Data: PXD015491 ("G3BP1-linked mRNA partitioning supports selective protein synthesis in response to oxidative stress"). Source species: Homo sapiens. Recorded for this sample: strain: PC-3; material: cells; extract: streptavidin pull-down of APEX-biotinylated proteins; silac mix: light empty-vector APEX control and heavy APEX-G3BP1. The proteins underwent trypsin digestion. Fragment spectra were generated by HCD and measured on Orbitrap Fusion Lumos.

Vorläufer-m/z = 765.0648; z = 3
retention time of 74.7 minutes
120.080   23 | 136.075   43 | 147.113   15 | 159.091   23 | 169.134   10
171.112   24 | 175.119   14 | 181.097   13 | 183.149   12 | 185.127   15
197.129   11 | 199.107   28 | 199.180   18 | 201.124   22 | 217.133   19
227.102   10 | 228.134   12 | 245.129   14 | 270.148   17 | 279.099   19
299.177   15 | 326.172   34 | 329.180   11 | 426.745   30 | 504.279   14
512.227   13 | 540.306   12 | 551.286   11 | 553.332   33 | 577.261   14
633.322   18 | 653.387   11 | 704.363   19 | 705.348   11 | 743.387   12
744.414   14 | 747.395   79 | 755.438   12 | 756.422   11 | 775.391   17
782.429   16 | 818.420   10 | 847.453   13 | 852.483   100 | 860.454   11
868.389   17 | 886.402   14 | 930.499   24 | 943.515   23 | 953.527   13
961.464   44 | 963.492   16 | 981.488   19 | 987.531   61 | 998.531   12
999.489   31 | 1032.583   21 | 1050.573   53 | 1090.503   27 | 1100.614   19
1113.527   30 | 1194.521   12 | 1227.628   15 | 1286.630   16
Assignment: FPLDYYSIPFPTPTTPLTGR(+10.01), probability 90%
Modifications: a heavy SILAC label on R20; Elemental formula: C104[13C]6H159N19[15N]4O30; Theoretical neutral mass: 2292.1706 Da; Mass error: +0.9 ppm; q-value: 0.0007; Protein: Ubiquitin-associated protein 2-like (UBAP2L, Q14157); Position in protein: 830-849; Observed mass: 2292.173 Da; Order not shown by the fragments: F1-P2, L3-S7, P9-F10, P16-G19
Fragment ions: {"y1 +R(+10.01)": 185.127, "y5": 553.332, "y7 +TT": 755.438, "y8 +P": 852.483, "y8++": 426.745, "y9 +T": 953.527, "y10 +P": 1050.573, "b2 +FP": 245.129, "b7": 886.402, "b8 +I": 999.489, "y3-NH3": 326.172, "y10-H2O": 1032.583, "b7-H2O": 868.389, "b8-H2O": 981.488, "a2": 217.133, "immonium F": 120.080, "immonium Y": 136.075}